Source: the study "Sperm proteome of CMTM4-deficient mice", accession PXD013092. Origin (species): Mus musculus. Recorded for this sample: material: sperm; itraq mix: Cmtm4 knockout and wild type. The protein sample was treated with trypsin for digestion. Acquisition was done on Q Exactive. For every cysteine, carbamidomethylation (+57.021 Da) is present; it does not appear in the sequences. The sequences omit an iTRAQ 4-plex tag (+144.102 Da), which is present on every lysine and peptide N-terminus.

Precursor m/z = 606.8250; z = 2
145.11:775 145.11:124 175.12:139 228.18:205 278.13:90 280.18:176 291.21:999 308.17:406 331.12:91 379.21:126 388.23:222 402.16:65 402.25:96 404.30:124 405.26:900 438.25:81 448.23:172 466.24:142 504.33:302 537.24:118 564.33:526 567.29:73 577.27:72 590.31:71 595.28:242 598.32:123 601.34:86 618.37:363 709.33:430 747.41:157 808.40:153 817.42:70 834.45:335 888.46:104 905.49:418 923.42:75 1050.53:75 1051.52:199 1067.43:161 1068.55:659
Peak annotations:
mz,ion
291.21,y1+
405.26,y2+
504.33,y3+
618.37,y4+
747.41,y5+
834.45,y6+
905.49,y7+
308.17,b1+
379.21,b2+
466.24,b3+
595.28,b4+
709.33,b5+
808.40,b6+
388.23,y2-NH3+
601.34,y4-NH3+
817.42,y6-NH3+
888.46,y7-NH3+
448.23,b3-H2O+
577.27,b4-H2O+
280.18,a1+
438.25,a3+
567.29,a4+
598.32,p-NH3++
331.12,int SEN
402.16,int ASEN
145.11,tag ion
Likeliest peptide: YASENVNK
Reliability: 99%
Formula: C47[13C]6H85N13[15N]2O17
Monoisotopic mass: 1211.6390 Da
Precursor error: -2.9 ppm
Explained intensity: 73%
Bonds covered: 7 of 7
Precursor neutral mass: 1211.635 Da